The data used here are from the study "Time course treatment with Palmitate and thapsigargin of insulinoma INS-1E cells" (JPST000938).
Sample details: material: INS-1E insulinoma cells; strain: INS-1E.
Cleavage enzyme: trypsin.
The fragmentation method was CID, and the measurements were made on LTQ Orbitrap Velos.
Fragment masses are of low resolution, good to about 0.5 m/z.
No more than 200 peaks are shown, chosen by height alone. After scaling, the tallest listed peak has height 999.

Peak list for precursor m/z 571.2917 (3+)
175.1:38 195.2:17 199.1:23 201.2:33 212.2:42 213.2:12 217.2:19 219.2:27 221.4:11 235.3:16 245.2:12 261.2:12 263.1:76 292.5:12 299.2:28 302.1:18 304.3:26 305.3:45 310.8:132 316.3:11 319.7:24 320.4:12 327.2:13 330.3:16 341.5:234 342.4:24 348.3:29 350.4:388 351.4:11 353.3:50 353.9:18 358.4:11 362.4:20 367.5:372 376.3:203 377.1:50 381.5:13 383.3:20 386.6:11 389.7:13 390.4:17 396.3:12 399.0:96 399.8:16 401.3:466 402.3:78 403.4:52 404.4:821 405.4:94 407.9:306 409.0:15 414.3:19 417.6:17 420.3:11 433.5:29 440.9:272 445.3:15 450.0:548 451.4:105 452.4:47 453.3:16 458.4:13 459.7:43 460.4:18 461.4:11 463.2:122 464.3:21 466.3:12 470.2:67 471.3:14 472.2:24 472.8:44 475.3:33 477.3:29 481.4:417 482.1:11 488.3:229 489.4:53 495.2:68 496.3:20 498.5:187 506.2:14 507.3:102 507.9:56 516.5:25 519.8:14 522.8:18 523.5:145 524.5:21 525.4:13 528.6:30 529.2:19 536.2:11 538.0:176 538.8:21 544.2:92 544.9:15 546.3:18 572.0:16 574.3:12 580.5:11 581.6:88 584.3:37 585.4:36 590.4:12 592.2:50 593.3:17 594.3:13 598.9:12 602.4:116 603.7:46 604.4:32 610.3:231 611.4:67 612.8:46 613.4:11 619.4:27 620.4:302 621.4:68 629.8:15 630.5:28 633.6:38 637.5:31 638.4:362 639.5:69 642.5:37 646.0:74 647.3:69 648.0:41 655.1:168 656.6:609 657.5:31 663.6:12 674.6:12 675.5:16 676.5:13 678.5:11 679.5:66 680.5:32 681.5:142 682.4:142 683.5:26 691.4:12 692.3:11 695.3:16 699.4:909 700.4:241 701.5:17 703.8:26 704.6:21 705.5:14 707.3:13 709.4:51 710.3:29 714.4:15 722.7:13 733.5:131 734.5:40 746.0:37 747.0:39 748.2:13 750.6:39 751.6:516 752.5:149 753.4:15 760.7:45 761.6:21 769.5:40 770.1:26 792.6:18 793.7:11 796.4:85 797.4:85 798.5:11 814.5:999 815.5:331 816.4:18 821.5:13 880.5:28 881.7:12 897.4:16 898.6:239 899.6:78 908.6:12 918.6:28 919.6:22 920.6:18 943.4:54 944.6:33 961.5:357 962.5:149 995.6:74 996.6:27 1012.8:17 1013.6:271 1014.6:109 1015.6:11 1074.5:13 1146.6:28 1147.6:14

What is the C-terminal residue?
Arginine, symbol R.

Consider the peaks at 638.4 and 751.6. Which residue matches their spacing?
The residue mass of leucine or isoleucine (L/I) is 113.1, which matches the gap of 113.2.

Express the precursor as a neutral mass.
It is 1710.853 Da, since (m/z − 1.00728) × 3 gives that value.

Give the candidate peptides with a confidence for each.
(+304.21)-VFSLM(+15.99)DPNSPER
Est. probability: 0.99

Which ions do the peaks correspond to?
y1 = 175.1, y2 = 304.3, y3 = 401.3, y4 = 488.3, y5 = 602.4, y6 = 699.4, y6²⁺ = 350.4, y7 = 814.5, y7²⁺ = 407.9, y8 = 961.5, y8²⁺ = 481.4, y9²⁺ = 538.0, y10²⁺ = 581.6, y11²⁺ = 655.1, b1 = 404.4, b3 = 638.4, b4 = 751.6, b5 = 898.6, b5²⁺ = 450.0, b6 = 1013.6, b6²⁺ = 507.3, b9²⁺ = 656.6, y3-H2O = 383.3, y5-H2O = 584.3, y7-H2O = 796.4, y7-NH3 = 797.4, b3-H2O = 620.4, b4-H2O = 733.5, b5-H2O = 880.5, b6-H2O = 995.6, b6-H2O²⁺ = 498.5, a2 = 523.5, a1 or b4²⁺ = 376.3, y3 isotope = 402.3, b1 isotope = 405.4, y4 isotope = 489.4, b3-H2O isotope = 621.4, b3 isotope = 639.5, y6 isotope = 700.4, b4-H2O isotope = 734.5, b4 isotope = 752.5, y7-NH3 isotope = 798.5, y7 isotope = 815.5, b5-H2O isotope = 881.7, b5 isotope = 899.6, y8 isotope = 962.5, b6-H2O isotope = 996.6, b6 isotope = 1014.6

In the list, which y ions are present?
y1, y2, y3, y4, y5, y6, y7, y8, y9, y10 and y11.